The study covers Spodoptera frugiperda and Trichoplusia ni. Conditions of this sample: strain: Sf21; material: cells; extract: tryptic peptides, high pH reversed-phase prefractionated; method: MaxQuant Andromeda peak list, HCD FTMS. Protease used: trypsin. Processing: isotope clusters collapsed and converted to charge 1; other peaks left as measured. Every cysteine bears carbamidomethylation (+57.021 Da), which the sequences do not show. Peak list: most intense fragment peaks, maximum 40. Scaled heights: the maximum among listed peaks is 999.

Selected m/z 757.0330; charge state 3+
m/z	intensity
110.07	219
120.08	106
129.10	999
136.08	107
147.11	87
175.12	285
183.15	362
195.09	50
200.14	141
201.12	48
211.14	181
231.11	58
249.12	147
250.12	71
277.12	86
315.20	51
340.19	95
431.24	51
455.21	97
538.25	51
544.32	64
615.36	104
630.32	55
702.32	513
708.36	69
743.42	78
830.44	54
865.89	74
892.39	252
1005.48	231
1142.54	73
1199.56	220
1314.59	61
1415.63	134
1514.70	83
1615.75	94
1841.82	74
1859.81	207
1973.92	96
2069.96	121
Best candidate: AKPLEDTVTDGHLW[Trp->Kynurenin]PSNNDR - 0.90
Formula: C96H149N29O35; Mass error: +0.0 ppm; Order taken from the database: A1-K2, P3-L4, P15-D19
Ion assignments:
110.07	219	imm. H
120.08	106	n/a
129.10	999	n/a
136.08	107	n/a
147.11	87	n/a
175.12	285	y1
183.15	362	PL-CO internal
195.09	50	GH internal
200.14	141	b2
201.12	48	TV internal
211.14	181	PL internal
231.11	58	n/a
249.12	147	n/a
250.12	71	n/a
277.12	86	n/a
315.20	51	n/a
340.19	95	PLE internal
431.24	51	n/a
455.21	97	PLED internal
538.25	51	n/a
544.32	64	n/a
615.36	104	n/a
630.32	55	n/a
702.32	513	y6
708.36	69	n/a
743.42	78	n/a
830.44	54	n/a
865.89	74	y15++
892.39	252	y7
1005.48	231	y8
1142.54	73	y9
1199.56	220	y10
1314.59	61	y11
1415.63	134	y12
1514.70	83	y13
1615.75	94	y14
1841.82	74	y16-H2O
1859.81	207	y16
1973.92	96	n/a
2069.96	121	y18